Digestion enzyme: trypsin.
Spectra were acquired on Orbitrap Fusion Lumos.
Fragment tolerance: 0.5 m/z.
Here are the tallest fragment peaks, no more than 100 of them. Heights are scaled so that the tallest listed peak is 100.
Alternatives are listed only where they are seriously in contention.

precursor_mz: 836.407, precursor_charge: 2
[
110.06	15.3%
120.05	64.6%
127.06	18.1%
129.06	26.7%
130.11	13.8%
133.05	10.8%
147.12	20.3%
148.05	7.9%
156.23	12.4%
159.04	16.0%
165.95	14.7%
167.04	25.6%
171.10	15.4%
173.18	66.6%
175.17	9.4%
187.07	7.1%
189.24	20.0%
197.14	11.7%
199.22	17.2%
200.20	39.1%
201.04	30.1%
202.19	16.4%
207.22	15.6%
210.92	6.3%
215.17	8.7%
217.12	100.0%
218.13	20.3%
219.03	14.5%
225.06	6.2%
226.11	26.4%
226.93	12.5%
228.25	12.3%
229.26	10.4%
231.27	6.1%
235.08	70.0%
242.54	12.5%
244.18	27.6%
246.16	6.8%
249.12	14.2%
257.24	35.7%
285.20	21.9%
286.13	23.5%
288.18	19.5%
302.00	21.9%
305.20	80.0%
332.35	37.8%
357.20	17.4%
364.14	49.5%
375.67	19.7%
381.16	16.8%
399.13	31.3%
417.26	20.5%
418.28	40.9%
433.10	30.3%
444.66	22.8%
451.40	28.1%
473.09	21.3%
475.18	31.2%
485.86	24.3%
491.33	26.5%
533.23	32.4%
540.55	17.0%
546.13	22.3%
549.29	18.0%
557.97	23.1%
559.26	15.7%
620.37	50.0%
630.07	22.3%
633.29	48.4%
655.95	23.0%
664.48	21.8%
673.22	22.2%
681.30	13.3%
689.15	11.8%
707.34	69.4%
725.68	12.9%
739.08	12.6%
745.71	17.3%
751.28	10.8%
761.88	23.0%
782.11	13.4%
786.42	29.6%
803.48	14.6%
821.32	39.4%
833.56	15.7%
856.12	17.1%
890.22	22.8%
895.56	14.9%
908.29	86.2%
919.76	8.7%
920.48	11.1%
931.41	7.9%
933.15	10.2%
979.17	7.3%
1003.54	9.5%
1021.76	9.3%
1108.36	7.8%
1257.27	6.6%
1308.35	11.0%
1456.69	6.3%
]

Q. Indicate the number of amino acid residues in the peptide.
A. Length: 16 residues.

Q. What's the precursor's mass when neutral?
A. The calculation (m/z − 1.00728) × 2 returns 1670.799 Da.

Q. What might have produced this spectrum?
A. TDFSLSISNSSDLSAK
Reliability: 99%
Lower-ranked matches: none found

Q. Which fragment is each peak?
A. 120.05 is imm(F), 129.06 is y1-H2O, 147.12 is y1, 200.20 is y2-H2O, 217.12 is b2, 218.13 is y2, 288.18 is y3-NH3, 305.20 is y3, 364.14 is b3, 418.28 is y4, 433.10 is b4-H2O, 533.23 is y5, 620.37 is y6, 633.29 is b6-H2O, 707.34 is y7, 821.32 is y8, 908.29 is y9, 1003.54 is y10-H2O

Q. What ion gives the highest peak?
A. The peak at m/z 217.12 is the ion b2, which here means the first 2 residues (TD), charge 1+.

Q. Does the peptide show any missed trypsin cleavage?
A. None present.

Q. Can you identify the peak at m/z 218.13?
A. The peak at m/z 218.13 is y2: the last 2 residues (AK), charge 1+.

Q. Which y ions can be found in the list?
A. y1, y2, y3, y4, y5, y6, y7, y8 and y9.